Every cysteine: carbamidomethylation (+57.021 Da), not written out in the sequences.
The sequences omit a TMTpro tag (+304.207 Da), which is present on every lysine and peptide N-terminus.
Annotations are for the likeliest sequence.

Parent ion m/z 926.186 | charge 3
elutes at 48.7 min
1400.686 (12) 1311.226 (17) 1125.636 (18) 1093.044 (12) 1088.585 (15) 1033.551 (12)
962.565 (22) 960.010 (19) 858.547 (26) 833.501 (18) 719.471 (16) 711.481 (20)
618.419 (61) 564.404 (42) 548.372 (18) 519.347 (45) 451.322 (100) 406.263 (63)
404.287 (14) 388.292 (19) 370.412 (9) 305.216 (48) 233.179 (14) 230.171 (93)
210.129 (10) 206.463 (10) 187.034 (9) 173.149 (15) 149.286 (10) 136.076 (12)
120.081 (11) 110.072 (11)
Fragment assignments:
451.322,y1+ +K
564.404,y2+ +I
711.481,y3+ +F
858.547,y4+ +F
1088.585,y6+ +DD
406.263,b1+ +T
519.347,b2+ +I
618.419,b3+ +V
719.471,b4+ +T
833.501,b5+ +N
962.565,b6+ +E
960.010,b11++
1033.551,b12++ +F
120.081,immonium F
136.076,immonium Y
305.216,tag ion
Likeliest peptide: TIVTNEYMKDDFFIK (0.99)
Modifications: only the fixed ones
Monoisotopic mass: 2775.5339 Da
Neutral mass: 2775.536 Da

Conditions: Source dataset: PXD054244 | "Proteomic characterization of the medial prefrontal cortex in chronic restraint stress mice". The material is from Mus musculus. The sample: material: medial prefrontal cortex. Peptides were generated by digestion with trypsin. Instrument for these spectra: Orbitrap Fusion Lumos.